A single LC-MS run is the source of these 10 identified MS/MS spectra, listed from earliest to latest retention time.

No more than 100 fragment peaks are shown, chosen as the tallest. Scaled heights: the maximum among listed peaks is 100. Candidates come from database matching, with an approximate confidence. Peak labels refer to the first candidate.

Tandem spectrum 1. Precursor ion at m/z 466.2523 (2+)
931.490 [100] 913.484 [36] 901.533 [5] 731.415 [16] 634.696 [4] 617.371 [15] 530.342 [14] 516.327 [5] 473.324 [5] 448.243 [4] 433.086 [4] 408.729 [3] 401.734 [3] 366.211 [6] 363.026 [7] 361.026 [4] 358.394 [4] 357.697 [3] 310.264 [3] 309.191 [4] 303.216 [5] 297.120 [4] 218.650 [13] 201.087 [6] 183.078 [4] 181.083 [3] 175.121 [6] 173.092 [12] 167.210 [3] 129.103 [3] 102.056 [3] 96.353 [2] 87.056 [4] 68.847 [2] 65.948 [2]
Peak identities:
731.42 y7
617.37 y6
530.34 y5
173.09 a2
366.21 y7^2+
201.09 b2
175.12 y1
473.32 y4
303.22 y2
87.06 Imm-N
309.19 y6^2+
297.12 b3-18
183.08 b2-18
357.70 y7-17^2+
401.73 y8^2+
102.06 a1
Possible identities:
- EANSGAVKR [0.99]

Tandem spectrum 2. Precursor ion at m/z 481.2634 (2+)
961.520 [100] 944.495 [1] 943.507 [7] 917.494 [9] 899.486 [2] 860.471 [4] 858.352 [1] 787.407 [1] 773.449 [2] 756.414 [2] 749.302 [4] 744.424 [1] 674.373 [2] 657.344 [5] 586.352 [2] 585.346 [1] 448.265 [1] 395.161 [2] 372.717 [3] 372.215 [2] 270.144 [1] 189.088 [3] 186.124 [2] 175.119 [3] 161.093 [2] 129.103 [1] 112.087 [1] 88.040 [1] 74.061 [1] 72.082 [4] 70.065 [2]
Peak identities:
961.52 precursor
657.34 y6-17
860.47 y8
72.08 Imm-V
189.09 b2
175.12 y1
756.41 y7-17
674.37 y6
161.09 a2
74.06 a1
270.14 b3-18
787.41 b8
112.09 Imm-R-17
Possible identities:
- TSVGTNRAR [0.99]

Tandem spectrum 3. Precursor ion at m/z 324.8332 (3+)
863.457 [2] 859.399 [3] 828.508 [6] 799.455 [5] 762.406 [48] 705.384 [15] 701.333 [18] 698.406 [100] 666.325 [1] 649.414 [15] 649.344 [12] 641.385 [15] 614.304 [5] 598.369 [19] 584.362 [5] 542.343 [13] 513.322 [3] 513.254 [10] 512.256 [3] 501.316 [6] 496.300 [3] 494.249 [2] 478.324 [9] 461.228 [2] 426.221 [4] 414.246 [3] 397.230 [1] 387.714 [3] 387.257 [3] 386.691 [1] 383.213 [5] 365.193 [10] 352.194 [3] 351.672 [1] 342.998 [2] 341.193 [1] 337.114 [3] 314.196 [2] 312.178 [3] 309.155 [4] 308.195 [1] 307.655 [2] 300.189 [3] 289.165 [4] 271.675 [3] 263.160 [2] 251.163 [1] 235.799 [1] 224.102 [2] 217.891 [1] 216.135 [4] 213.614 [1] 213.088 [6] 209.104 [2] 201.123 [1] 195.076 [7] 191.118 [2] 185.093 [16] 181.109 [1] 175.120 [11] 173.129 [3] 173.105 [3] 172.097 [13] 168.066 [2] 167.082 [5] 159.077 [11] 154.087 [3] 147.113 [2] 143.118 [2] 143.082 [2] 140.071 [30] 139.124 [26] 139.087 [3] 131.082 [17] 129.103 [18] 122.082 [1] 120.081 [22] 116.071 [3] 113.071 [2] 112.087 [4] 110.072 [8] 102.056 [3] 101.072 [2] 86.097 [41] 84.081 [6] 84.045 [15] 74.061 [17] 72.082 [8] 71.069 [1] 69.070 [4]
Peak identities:
86.10 Imm-L/I
701.33 y6
74.06 Imm-T
175.12 y1
513.25 y4
110.07 Imm-H
614.30 y5
289.17 y2
426.22 y3
112.09 Imm-R-17
173.13 a2
859.40 y8
307.66 y5^2+
666.33 b7-18
213.61 y3^2+
201.12 b2
386.69 y7^2+
Possible identities:
- ISASTSHNR [0.99]

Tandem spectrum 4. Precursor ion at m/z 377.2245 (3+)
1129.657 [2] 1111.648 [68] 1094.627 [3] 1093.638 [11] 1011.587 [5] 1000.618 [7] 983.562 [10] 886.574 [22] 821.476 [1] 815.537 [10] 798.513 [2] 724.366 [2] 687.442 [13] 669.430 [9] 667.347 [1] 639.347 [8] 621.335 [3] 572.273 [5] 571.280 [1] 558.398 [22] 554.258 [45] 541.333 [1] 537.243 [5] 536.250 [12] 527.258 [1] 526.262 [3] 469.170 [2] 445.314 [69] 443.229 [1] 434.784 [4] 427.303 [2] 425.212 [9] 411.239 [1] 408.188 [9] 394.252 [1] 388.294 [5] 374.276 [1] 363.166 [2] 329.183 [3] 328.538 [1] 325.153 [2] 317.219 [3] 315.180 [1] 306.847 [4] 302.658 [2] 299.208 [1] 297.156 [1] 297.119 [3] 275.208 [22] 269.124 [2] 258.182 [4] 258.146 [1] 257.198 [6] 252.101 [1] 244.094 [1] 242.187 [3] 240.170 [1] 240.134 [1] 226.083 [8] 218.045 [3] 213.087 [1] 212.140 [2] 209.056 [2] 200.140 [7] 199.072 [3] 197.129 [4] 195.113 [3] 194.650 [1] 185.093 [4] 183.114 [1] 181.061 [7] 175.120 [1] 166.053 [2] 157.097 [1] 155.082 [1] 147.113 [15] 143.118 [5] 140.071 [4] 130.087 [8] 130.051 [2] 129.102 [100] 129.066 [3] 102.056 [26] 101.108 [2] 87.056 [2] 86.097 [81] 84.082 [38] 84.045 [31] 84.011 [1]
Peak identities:
129.10 y1-18
86.10 Imm-L/I
445.31 y4
554.26 b5-18
84.08 Imm-K-17
84.05 Imm-E-18
102.06 a1
886.57 y8
558.40 y5
275.21 y2
147.11 y1
687.44 y6
815.54 y7
983.56 b9
425.21 b4-18
669.43 y6-18
226.08 b2-18
130.09 y1-17
1000.62 y9
200.14 internal AK
257.20 y2-18
388.29 y3
572.27 b5
434.78 y8-18^2+
258.18 y2-17
297.12 b3-18
242.19 internal IK
329.18 internal AKE
724.37 b7-18
798.51 y7-17
1129.66 precursor
87.06 Imm-N
101.11 Imm-K
427.30 y4-18
443.23 b4
299.21 internal GIK
240.13 internal KE-18
194.65 y3^2+
667.35 b6-18
244.09 b2
258.15 internal KE
Possible identities:
- ENAKEIGIKK [0.99]

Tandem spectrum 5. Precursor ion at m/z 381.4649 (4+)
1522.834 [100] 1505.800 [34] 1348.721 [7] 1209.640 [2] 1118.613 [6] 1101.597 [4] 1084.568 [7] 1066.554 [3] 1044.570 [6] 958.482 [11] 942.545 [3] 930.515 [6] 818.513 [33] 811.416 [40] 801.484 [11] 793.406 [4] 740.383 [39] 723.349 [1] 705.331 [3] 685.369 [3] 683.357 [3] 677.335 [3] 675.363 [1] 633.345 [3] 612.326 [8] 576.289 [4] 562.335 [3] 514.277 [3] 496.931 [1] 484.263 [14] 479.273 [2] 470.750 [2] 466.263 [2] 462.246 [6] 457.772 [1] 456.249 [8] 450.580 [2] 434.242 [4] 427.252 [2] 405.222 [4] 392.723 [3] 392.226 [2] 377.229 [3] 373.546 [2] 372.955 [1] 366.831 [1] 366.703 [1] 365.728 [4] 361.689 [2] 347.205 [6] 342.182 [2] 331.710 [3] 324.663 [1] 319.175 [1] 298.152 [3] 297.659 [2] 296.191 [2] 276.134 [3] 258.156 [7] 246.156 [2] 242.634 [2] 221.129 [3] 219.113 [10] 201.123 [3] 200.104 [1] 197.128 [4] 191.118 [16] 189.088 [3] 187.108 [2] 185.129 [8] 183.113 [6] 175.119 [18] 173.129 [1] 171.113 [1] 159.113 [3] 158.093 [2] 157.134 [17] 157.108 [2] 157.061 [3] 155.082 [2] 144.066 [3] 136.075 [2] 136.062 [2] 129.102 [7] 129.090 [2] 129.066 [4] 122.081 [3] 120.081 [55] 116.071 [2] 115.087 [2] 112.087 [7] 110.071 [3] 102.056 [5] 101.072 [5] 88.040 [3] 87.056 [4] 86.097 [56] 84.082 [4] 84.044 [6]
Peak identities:
1522.83 precursor
86.10 Imm-L/I
120.08 Imm-F
818.51 y6
175.12 y1
801.48 y6-17
456.25 y11^3+
1348.72 b11
112.09 Imm-R-17
258.16 b2
1118.61 y9
84.04 Imm-E-18
930.52 y7-17
1044.57 y8-17
462.25 b4
102.06 Imm-E
87.06 Imm-N
1101.60 y9-17
365.73 y5-17^2+
405.22 b3
576.29 b5
677.34 a6
377.23 a3
705.33 b6
633.35 y10^2+
158.09 y1-17
373.55 y9^3+
296.19 y4^2+
157.11 y1-18
675.36 y11-17^2+
Possible identities:
- RTFGNEARFIRR [0.99]

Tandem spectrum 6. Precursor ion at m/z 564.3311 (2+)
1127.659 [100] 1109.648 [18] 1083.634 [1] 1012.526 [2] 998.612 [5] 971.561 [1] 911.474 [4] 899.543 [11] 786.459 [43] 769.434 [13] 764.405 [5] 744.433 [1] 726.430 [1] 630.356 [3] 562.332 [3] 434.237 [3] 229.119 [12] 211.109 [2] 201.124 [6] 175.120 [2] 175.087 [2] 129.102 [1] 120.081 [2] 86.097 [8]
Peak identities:
1127.66 precursor
786.46 y7
769.43 y7-17
229.12 b2
899.54 y8
86.10 Imm-L/I
201.12 a2
998.61 y9
175.12 y1
211.11 b2-18
Possible identities:
- EVIPTTVRGR [0.90]

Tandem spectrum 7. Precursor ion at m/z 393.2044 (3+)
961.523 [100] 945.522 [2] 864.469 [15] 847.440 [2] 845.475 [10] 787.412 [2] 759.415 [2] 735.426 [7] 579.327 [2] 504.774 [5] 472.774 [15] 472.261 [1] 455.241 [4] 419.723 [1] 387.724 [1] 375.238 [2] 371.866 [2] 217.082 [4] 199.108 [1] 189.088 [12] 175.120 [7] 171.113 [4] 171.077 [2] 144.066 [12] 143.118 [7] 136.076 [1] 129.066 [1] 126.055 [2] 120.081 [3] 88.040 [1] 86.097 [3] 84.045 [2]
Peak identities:
961.52 y8
864.47 y7
189.09 a2
735.43 y6
175.12 y1
217.08 b2
171.11 internal TP-28
86.10 Imm-L/I
120.08 Imm-F
579.33 y5
847.44 y7-17
375.24 y3
84.05 Imm-E-18
199.11 internal TP
472.26 y8-18^2+
88.04 a1
Possible identities:
- DTPERGFSLR [0.99]

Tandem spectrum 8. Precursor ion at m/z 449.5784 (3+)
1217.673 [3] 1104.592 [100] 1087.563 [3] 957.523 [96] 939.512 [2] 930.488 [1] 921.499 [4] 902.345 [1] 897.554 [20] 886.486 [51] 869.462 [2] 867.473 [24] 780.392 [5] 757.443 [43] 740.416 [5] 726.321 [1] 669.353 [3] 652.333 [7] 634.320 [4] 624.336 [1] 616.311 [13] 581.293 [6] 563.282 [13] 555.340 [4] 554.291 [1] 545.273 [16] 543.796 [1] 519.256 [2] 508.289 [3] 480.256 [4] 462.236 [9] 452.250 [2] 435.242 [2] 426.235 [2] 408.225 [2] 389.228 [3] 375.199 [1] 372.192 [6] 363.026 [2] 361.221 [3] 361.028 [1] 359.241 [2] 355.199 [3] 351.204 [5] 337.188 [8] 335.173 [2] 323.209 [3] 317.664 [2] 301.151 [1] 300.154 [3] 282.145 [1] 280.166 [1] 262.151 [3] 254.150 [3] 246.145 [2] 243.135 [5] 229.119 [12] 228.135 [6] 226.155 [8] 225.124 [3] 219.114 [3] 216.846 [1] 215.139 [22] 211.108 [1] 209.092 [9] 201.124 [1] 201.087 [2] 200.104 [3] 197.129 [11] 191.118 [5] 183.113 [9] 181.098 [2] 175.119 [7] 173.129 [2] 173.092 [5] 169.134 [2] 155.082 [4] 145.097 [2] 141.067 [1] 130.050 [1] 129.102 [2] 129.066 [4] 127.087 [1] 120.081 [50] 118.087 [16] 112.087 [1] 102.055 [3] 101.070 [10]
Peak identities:
1104.59 y10
957.52 y9
886.49 y8
120.08 Imm-F
757.44 y7
215.14 a2
101.07 Imm-Q
175.12 y1
372.19 b3-18
740.42 y7-17
191.12 internal FA-28
173.09 internal AE-28
243.14 b2
555.34 y5-17
219.11 internal FA
102.06 a1
1217.67 y11
1087.56 y10-17
225.12 b2-18
939.51 y9-18
869.46 y8-17
201.09 internal AE
359.24 y3
112.09 Imm-R-17
543.80 y10-18^2+
Possible identities:
- ELFAEGQGRALR [0.99]

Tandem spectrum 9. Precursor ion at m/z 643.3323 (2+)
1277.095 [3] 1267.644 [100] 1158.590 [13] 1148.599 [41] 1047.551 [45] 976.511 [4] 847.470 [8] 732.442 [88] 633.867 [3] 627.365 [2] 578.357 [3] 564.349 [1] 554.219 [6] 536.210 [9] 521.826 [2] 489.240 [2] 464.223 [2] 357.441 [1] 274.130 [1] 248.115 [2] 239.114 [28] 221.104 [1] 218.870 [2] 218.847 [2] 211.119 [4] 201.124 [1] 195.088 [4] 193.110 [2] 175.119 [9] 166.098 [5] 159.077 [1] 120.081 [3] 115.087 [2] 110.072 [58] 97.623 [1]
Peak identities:
732.44 y6
110.07 Imm-H
1047.55 y9
1148.60 y10
239.11 b2
536.21 b5-18
175.12 y1
847.47 y7
554.22 b5
211.12 a2
976.51 y8
564.35 y4
221.10 b2-18
Possible identities:
- HTAEDPALLYR [0.99]

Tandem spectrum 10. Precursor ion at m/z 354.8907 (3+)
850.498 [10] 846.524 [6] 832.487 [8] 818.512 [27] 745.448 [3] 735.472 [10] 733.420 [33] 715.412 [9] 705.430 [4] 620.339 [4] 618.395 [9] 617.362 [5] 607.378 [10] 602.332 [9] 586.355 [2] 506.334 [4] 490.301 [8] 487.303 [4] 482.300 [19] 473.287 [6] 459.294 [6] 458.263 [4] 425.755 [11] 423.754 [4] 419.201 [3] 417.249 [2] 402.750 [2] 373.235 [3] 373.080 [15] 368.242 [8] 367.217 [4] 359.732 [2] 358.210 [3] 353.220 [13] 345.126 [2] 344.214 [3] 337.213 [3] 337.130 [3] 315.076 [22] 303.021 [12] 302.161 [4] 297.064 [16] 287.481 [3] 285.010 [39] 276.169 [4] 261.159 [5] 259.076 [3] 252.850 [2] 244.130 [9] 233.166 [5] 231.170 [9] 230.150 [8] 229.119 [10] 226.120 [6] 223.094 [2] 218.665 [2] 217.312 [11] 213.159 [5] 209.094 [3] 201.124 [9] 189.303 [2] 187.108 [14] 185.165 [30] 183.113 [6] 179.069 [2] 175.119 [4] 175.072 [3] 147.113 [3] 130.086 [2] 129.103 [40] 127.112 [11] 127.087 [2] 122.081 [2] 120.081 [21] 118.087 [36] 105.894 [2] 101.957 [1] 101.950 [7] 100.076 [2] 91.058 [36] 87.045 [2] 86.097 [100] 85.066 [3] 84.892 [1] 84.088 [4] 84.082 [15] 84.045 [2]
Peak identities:
86.10 Imm-L/I
118.09 y1
185.17 a2
120.08 Imm-F
482.30 y8^2+
84.08 Imm-K-17
425.76 y7^2+
735.47 y6
607.38 y5
850.50 y7
231.17 y2
368.24 y6^2+
832.49 b7
490.30 internal TKFL
473.29 b8^2+
213.16 b2
458.26 internal LDKT
506.33 y4
417.25 y7-17^2+
359.73 y6-17^2+
100.08 y1-18
Possible identities:
- VLDKTKFLV [0.99]

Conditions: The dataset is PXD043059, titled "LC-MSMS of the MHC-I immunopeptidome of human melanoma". The origin of the sample is Homo sapiens. No protease was used to prepare these peptides. Data acquired on orbitrap.